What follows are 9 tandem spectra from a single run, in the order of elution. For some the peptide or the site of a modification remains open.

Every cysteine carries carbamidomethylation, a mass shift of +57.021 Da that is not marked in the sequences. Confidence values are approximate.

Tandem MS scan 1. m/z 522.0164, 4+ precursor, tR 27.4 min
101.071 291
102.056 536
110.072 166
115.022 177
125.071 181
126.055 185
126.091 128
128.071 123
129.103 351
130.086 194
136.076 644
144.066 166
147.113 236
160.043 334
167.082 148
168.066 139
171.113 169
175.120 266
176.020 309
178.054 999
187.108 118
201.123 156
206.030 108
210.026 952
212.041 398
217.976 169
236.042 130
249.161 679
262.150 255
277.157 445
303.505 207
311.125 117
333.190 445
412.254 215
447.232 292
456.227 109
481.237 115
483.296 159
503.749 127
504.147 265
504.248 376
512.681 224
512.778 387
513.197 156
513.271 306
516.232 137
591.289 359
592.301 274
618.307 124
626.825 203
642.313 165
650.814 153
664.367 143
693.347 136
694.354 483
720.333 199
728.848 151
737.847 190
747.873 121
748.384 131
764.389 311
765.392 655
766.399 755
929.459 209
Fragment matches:
101.071	imm. Q
102.056	imm. E
110.072	imm. H
171.113	b1
175.120	y1
262.150	y2
333.190	y3
412.254	b3
447.232	y4
483.296	b4
504.248	y5
591.289	y6
618.307	b11-NH3++
626.825	b11++
642.313	y12-NH3++
650.814	y12++
720.333	y7
728.848	y14-H2O++
737.847	y14++
747.873	b13++
Sequence: (+42.01)-KQLAQSSQTHTIESGNASR
Match probability: 75%
Close rivals: something unlisted (prob. 25%)

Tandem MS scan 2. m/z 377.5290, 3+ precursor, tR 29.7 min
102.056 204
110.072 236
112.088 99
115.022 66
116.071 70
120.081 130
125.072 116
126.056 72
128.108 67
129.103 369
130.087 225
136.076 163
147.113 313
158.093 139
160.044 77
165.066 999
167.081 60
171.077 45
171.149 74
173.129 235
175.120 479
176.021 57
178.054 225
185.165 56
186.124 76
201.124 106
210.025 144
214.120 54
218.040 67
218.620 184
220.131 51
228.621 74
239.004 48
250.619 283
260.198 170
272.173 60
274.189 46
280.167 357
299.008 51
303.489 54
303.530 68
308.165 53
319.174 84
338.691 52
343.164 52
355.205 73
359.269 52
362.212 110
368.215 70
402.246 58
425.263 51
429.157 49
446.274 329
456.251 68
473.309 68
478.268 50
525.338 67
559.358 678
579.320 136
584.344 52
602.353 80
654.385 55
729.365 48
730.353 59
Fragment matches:
102.056	imm. E
110.072	imm. H
129.103	y1-H2O
130.087	y1-NH3
147.113	y1
171.077	b2-CH4SO
260.198	y2
359.269	y3
429.157	b4
473.309	y4
584.344	y5-H2O
602.353	y5
Sequence: SM(+15.99)HGVENVIK with an M+1 precursor
Match probability: 55%
Close rivals: SMH(+15.99)GVENVIK with an M+1 precursor (prob. 35%)
These differ only in where the modification sits.
Protein: 3-deoxy-7-phosphoheptulonate synthase (aroF, A0ABT6TCX7)
Residues: 55-64

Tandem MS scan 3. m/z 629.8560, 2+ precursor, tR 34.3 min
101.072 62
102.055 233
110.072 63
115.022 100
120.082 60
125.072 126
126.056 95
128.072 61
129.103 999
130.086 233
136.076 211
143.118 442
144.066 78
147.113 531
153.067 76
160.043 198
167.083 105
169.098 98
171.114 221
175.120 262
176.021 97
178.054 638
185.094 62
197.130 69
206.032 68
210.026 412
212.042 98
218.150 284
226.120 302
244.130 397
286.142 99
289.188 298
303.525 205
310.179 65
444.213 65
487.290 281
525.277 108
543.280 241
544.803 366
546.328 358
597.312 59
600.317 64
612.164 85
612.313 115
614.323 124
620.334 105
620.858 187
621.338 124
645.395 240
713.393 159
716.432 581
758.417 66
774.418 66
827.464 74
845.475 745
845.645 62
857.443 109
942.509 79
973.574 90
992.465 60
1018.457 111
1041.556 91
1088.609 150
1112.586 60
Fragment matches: no assignments
Sequence: unidentified

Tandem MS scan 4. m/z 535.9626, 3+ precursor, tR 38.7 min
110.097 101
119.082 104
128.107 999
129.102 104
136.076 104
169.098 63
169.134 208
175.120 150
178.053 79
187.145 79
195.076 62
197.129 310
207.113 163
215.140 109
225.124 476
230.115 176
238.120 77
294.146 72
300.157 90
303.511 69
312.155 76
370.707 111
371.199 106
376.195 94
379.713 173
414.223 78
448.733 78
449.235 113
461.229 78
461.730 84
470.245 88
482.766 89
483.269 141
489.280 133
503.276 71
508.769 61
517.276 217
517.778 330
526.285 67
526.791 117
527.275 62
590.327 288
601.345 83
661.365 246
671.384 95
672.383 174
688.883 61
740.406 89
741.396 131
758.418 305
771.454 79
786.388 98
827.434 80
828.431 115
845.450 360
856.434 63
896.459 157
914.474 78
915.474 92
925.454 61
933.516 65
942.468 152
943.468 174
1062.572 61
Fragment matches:
136.076	imm. Y
175.120	y1
230.115	b2
312.155	b3-NH3
526.285	b5-NH3
671.384	y6
672.383	y6 13C
933.516	y8
1062.572	y9
Sequence: TQVTIEYVDGKPVR with an M+1 precursor
Match probability: 65%
Close rivals: something unlisted (prob. 35%)

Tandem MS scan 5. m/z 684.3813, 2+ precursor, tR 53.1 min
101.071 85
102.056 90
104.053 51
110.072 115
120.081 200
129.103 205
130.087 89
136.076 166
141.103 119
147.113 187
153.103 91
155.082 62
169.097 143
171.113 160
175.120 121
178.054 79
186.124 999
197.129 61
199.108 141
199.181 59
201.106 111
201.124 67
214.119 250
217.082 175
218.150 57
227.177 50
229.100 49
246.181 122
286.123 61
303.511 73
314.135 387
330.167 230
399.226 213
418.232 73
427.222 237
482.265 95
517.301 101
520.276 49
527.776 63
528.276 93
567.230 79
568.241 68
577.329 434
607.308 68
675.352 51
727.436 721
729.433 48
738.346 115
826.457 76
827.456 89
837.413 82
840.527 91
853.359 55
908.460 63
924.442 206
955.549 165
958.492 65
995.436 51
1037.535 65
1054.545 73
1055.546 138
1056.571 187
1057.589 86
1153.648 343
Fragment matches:
129.103	y1-H2O
130.087	y1-NH3
147.113	y1
186.124	a2
214.119	b2
246.181	y2
314.135	PTD internal
330.167	TDI internal
418.232	y4
427.222	PTDI internal
482.265	PIVGD internal
517.301	y5
577.329	y11++
727.436	y7
840.527	y8
955.549	y9
1153.648	y11
Sequence: NVPTDIPIVGDVK with an M+1 precursor
Match probability: 98%
Close rivals: -
Explained intensity: 51%

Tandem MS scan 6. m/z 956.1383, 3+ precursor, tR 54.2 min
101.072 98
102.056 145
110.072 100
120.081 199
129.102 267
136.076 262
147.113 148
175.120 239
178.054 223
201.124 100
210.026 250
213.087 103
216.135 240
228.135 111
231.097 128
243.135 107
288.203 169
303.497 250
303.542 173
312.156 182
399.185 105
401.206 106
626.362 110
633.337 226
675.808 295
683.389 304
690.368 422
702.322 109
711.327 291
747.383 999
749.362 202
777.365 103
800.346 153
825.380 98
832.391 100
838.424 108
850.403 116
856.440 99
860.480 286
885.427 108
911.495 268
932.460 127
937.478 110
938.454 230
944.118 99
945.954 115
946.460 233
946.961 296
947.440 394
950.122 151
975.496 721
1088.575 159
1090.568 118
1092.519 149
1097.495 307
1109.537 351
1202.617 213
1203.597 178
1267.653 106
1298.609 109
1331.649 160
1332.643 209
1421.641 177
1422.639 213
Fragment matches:
102.056	a1
136.076	imm. Y
175.120	y1
201.124	TV internal
213.087	b2-H2O
216.135	SK internal
228.135	NI internal
231.097	b2
243.135	IE internal
288.203	y2
312.156	b3-H2O
399.185	b4-H2O
626.362	y6-CH4SO
633.337	y5
675.808	b12++
683.389	y7-CH4SO
690.368	y6
702.322	b13-H2O++
711.327	b13++
747.383	y7
832.391	b15++
838.424	b8-H2O
856.440	b8
860.480	y8
911.495	y9-CH4SO
945.954	b17++
946.460	b17++ 13C
946.961	b17++ 13C2
950.122	prec-NH3+++
975.496	y9
1088.575	y10
1202.617	y11
1331.649	y12
1332.643	y12 13C
1421.641	b13
1422.639	b13 13C
Sequence: ETVSKPDVSYEDAIENIDIGGPTM(+15.99)LR with an M+1 precursor
Match probability: 95%
Close rivals: -
Explained intensity: 63%
Protein: Bifunctional purine biosynthesis protein PurH (purH, A0ABT6TPG8)
Residues: 108-133

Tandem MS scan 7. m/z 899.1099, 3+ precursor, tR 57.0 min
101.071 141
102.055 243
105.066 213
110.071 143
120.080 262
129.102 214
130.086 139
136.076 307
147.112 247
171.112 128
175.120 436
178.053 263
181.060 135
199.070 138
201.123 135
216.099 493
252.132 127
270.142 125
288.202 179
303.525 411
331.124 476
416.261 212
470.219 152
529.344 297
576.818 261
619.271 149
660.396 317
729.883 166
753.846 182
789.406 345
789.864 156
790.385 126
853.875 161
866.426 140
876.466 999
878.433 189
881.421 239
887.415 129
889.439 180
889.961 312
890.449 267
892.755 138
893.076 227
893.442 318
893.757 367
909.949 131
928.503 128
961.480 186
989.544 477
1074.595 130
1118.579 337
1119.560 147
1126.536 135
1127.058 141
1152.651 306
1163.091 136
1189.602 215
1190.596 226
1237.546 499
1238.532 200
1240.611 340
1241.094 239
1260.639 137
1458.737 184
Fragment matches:
101.071	imm. Q
102.055	imm. E
110.071	imm. H
175.120	y1
199.070	b2-NH3
201.123	LS internal
216.099	b2
252.132	PTA-H2O internal
270.142	PTA internal
288.202	y2
331.124	b3
416.261	y3
529.344	y4
619.271	b11++
660.396	y5
729.883	y13++
753.846	b14++
853.875	b16++
876.466	y7
893.442	prec-NH3+++
989.544	y8
1118.579	y9
1126.536	y20++
1189.602	y10
1190.596	y10 13C
1237.546	b11
1240.611	y22++
1260.639	y11
1458.737	y13
Sequence: SQDLEQHANAE(+14.02)PTAAELSEMLQIR
Match probability: 45%
Close rivals: SQDLE(+14.02)QHANAEPTAAELSEMLQIR (prob. 40%); something unlisted (prob. 15%)
These differ only in where the modification sits.
Protein: Lysine--tRNA ligase (lysS, A0ABT6TR65)
Residues: 2-25

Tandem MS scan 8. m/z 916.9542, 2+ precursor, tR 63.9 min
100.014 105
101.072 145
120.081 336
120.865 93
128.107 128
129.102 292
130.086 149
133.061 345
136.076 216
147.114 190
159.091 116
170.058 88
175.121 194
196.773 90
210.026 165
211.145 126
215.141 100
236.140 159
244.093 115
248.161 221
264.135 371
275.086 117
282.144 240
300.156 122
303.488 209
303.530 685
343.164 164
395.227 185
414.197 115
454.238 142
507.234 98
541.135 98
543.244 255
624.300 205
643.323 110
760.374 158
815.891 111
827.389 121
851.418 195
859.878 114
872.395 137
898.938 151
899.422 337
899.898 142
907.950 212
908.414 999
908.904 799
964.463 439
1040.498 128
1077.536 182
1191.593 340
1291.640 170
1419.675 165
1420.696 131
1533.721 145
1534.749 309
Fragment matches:
120.081	imm. F
129.102	y1-H2O
130.086	y1-NH3
147.114	y1
248.161	y2
282.144	b2-H2O
300.156	b2
343.164	NEV internal
395.227	y3
414.197	b3
543.244	b4
624.300	b5-H2O
760.374	y6
851.418	b7-H2O
907.950	prec-H2O++
964.463	y8
1077.536	y9
1191.593	y10
1419.675	y12
1533.721	y13
Sequence: (+42.01)-EKNEVNLGFMSFFTK
Match probability: 90%
Close rivals: -
Explained intensity: 36%
Protein: Dihydrolipoyllysine-residue succinyltransferase component of 2-oxoglutarate dehydrogenase complex (odhB, A0ABT6TBZ3)
Residues: 239-253

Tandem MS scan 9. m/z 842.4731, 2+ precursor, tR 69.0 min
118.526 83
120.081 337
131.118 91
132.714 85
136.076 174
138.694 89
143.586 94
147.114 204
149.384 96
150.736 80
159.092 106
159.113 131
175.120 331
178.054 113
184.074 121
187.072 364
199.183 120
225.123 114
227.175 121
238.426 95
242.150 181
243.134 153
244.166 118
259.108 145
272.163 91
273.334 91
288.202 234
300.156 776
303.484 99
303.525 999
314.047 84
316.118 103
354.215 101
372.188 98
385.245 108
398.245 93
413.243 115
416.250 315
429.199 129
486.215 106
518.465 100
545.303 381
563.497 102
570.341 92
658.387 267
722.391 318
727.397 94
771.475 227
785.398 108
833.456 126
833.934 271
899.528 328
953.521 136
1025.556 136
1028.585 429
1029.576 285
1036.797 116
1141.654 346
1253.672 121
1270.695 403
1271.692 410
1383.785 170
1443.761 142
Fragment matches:
175.120	y1
187.072	b2
272.163	a3
288.202	y2
300.156	b3
385.245	a4
413.243	b4
545.303	y4
658.387	y5
771.475	y6
833.456	prec-NH3++
899.528	y7
1025.556	b9
1028.585	y8
1141.654	y9
1253.672	y10-NH3
1270.695	y10
1271.692	y10 13C
1383.785	y11
Sequence: GELLELEQLLQELR with an M+1 precursor
Match probability: 99%
Close rivals: -
Explained intensity: 44%
Protein: PspA/IM30 family protein (KB449_21310, A0ABT6TKY6)
Residues: 113-126

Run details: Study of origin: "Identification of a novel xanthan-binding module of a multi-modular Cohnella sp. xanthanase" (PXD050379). organism=Cohnella sp. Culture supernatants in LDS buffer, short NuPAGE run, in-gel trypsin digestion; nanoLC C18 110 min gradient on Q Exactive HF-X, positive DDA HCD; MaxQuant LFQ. Recorded for this sample: strain: 56 VKM B-36720; genome: JAZDQE000000000; material: culture supernatant (secretome); extract: in-gel tryptic digest. Protease: trypsin. Spectra were acquired by HCD fragmentation.